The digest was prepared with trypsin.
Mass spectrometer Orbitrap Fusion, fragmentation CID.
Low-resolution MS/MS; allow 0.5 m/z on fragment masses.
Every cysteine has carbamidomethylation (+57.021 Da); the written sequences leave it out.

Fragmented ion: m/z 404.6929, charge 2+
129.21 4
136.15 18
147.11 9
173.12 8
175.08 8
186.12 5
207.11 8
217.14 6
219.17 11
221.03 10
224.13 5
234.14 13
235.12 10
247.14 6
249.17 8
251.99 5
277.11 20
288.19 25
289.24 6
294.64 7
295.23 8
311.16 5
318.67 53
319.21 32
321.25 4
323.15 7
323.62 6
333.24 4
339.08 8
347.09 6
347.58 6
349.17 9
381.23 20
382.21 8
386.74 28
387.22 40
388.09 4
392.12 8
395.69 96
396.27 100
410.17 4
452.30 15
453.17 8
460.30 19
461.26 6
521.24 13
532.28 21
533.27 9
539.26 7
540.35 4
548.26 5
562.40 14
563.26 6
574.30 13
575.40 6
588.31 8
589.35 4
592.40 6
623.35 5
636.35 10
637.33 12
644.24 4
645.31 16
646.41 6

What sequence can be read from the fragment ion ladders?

The precursor has m/z 404.6929 and charge 2+, which gives a neutral mass of 807.371 Da.

y series read C-terminus first; origin at water plus a proton (19.018):
y1 147.11: +128.09 = K/Q
y2 234.14: +87.03 = S
y3 381.23: +147.09 = F
y4 452.30: +71.07 = A
y5 539.26: +86.96 = S
y6 636.35: +97.09 = P
Delta mass, final y ion to intact peptide (MH+): 172.03 = tentatively A + T, or D + G, order unknown

These steps get as far as [172.03]PSAFS(K/Q), leaving the gaps open.

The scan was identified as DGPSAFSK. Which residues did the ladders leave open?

172.03 Da is DG, whose residues add up to 172.048.
Whole peptide: calculated 807.376 Da, measured 807.371.

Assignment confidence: near certain, 99%
Ion assignments: 129.21 y1-H2O, 147.11 y1, 173.12 b2, 217.14 y2-NH3, 234.14 y2, 318.67 y6++, 339.08 b4-H2O, 381.23 y3, 395.69 prec-H2O++, 410.17 b5-H2O, 452.30 y4, 521.24 y5-H2O, 539.26 y5, 636.35 y6, 644.24 b7-H2O